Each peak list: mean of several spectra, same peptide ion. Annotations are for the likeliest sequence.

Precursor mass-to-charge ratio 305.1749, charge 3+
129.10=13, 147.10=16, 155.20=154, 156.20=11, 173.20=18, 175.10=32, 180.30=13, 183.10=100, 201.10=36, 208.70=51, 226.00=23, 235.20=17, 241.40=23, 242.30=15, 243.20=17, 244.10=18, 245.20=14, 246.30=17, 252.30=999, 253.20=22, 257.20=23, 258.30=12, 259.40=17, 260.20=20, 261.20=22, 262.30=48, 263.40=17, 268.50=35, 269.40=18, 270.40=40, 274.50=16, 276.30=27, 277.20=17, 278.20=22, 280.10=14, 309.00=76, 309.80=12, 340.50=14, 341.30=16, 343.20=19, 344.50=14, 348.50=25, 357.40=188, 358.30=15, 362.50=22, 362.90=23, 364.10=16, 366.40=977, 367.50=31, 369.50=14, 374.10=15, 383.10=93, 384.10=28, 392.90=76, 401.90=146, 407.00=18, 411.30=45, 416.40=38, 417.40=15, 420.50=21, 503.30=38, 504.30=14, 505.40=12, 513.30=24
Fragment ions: 252.30 = y4^2, 366.40 = y6^2, 357.40 = y6-H2O^2, 155.20 = a2, 401.90 = y7^2, 183.10 = b2, 411.30 = b4, 416.40 = y3, 503.30 = y4, 175.10 = y1, 417.40 = y3 13C, 504.30 = y4 13C
Sequence: E[-18.0106]ADLSLKR
ID confidence: near certain
PTMs: cyclisation to pyroglutamate on E1; Matched intensity: 69%; Source protein: Phenylalanine--tRNA ligase beta subunit (pheT, P07395); Residues: 490-497; Organism: Escherichia coli; Stretches of unproven order: D3-L4, L6-K7

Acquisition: The sample material stems from Escherichia coli. Note that fragmentation was by CID. Fragment tolerance: 0.5 m/z.